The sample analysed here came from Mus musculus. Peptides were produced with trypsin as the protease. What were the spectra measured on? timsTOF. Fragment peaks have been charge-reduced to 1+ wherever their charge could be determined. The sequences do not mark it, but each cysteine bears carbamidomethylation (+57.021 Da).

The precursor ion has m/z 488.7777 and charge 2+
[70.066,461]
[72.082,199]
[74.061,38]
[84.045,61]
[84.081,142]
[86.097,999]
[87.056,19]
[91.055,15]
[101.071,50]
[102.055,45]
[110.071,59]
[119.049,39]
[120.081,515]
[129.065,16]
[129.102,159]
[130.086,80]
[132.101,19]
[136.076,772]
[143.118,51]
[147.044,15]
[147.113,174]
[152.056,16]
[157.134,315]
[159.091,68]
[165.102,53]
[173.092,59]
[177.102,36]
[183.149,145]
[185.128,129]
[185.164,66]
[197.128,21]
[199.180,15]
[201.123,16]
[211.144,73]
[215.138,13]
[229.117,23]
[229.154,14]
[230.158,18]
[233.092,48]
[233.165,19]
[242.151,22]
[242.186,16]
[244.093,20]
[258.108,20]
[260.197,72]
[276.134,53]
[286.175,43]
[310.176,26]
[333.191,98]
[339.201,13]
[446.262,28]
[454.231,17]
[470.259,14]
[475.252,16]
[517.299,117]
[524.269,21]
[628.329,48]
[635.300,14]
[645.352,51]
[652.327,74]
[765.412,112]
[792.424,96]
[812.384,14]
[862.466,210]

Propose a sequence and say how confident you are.
ALFQAGELK (99%)

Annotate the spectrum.
ion	m/z
imm(E-H2O)	84.045
imm(K-NH3)	84.081
imm(L/I)	86.097
imm(Q)	101.071
imm(E)	102.055
imm(F)	120.081
internal AG	129.065
y1-H2O	129.102
y1-NH3	130.086
y1	147.113
a2	157.134
b2	185.128
y2-H2O	242.186
internal AGE	258.108
y2	260.197
internal FQ	276.134
y4	446.262
y5	517.299
y6-NH3	628.329
y6	645.352
y7	792.424

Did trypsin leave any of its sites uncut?
Zero.